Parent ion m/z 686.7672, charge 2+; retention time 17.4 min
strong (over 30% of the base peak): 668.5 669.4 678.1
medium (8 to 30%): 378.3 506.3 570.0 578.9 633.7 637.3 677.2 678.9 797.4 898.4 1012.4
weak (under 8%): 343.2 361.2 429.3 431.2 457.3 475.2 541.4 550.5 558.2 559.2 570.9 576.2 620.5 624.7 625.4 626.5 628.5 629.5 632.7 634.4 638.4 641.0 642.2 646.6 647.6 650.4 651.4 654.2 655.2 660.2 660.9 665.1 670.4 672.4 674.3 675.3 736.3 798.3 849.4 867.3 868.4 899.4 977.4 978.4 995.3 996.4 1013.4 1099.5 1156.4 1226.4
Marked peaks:
343.2,b4-H2O+
378.3,y3+
457.3,b5-H2O+
475.2,b5+
506.3,y4+
558.2,b6-H2O+
570.0,y10-H2O++
576.2,b6+
578.9,y10++
637.3,y5+
638.4,y5+ isotope
678.1,parent-H2O++
736.3,b7+
797.4,y6+
798.3,y6+ isotope
849.4,b8-H2O+
867.3,b8+
868.4,b8+ isotope
898.4,y7+
899.4,y7+ isotope
977.4,b9-H2O+
978.4,b9-NH3+
1012.4,y8+
1013.4,y8+ isotope
1099.5,y9+
1156.4,y10+
1226.4,b11+
Hits:
* DTGSNTC[Carbamidomethyl]MQC[Carbamidomethyl]AK, almost certain, 99%
PTMs: carbamidomethylation on C7 and carbamidomethylation on C10
Error: -1.4 ppm
Matched intensity: 51%
Backbone bonds with an ion: 9 of 11
Source protein: Fibropellin-1 (A0A8W8JHD7)
Position in protein: 3497-3508

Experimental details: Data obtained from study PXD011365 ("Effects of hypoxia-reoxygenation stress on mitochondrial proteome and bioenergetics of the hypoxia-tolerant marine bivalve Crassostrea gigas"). The material is from Magallana gigas. Sample conditions: material: gill mitochondria; extract: phosphoprotein-enriched mitochondrial proteins. Digestion: trypsin. The spectra were recorded with CID fragmentation. The fragment scans are low resolution (about ±0.5 m/z).